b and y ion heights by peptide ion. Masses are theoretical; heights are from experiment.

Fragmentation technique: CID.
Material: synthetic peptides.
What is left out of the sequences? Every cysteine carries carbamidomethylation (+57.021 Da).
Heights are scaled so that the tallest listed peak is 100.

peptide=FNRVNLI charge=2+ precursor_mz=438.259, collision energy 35
{132.102, 18} y1
{245.186, 21} y2
{262.119, 4} b2
{307.703, 1} y5 2+
{316.169, 2} b5 2+
{359.229, 100} y3
{364.724, 53} y6 2+
{372.711, 53} b6 2+
{418.220, 10} b3
{458.297, 5} y4
{517.288, 14} b4
{614.398, 16} y5
{631.331, 28} b5
{728.441, 9} y6
{744.415, 63} b6

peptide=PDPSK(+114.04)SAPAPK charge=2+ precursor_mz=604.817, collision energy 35
{213.087, 4} b2
{244.166, 11} y2
{315.203, 1} y3
{412.255, 9} y4
{450.251, 1} y8 2+
{483.293, 4} y5
{498.777, 100} y9 2+
{531.764, 1} b10 2+
{556.291, 3} y10 2+
{570.325, 6} y6
{639.310, 2} b5
{726.342, 2} b6
{797.379, 8} b7
{812.462, 2} y7
{894.432, 1} b8
{899.495, 2} y8
{965.469, 14} b9
{996.547, 12} y9

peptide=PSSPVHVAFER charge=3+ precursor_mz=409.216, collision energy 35
{175.119, 13} y1
{185.092, 12} b2
{226.119, 4} y3 2+
{261.637, 2} y4 2+
{272.124, 7} b3
{303.156, 100} b6 2+
{304.162, 5} y2
{311.171, 3} y5 2+
{352.690, 41} b7 2+
{369.177, 3} b4
{379.701, 38} y6 2+
{388.208, 16} b8 2+
{429.235, 6} y7 2+
{451.230, 22} y3
{461.743, 1} b9 2+
{468.245, 28} b5
{477.761, 25} y8 2+
{521.277, 80} y9 2+
{522.267, 77} y4
{526.264, 11} b10 2+
{564.793, 94} y10 2+
{605.304, 13} b6
{621.336, 48} y5
{704.373, 2} b7
{758.394, 7} y6
{954.516, 1} y8

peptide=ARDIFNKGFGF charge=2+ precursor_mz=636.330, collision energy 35
{223.108, 16} y2
{228.146, 6} b2
{343.172, 29} b3
{370.176, 6} y3
{408.706, 19} y7 2+
{423.235, 25} b7 2+
{427.198, 5} y4
{451.746, 32} b8 2+
{456.257, 28} b4
{465.248, 1} y8 2+
{522.761, 3} y9 2+
{525.280, 70} b9 2+
{553.791, 23} b10 2+
{555.293, 26} y5
{600.812, 3} y10 2+
{603.325, 56} b5
{669.336, 14} y6
{717.368, 65} b6
{816.404, 13} y7
{845.463, 100} b7
{902.484, 29} b8
{929.488, 13} y8
{1044.515, 11} y9
{1049.553, 4} b9
{1106.574, 1} b10

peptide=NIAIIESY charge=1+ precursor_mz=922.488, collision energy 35
{269.113, 1} y2
{299.171, 29} b3
{398.156, 3} y3
{412.255, 60} b4
{511.240, 11} y4
{525.340, 52} b5
{624.324, 12} y5
{654.382, 71} b6
{695.361, 15} y6
{741.414, 100} b7
{808.445, 1} y7

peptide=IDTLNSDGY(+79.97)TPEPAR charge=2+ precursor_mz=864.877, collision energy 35
{330.166, 8} b3
{343.209, 45} y3
{443.250, 7} b4
{457.194, 2} y7 2+
{472.251, 4} y4
{485.705, 3} y8 2+
{543.219, 2} y9 2+
{557.293, 15} b5
{569.304, 86} y5
{586.735, 3} y10 2+
{643.756, 5} y11 2+
{644.325, 14} b6
{670.352, 100} y6
{700.298, 8} y12 2+
{750.822, 35} y13 2+
{759.352, 36} b7
{808.335, 18} y14 2+
{816.373, 33} b8
{913.382, 20} y7
{970.403, 59} y8
{1059.403, 66} b9
{1085.430, 41} y9
{1160.451, 31} b10
{1172.462, 48} y10
{1257.504, 2} b11
{1286.505, 51} y11
{1386.546, 42} b12
{1399.589, 4} y12
{1554.636, 4} b14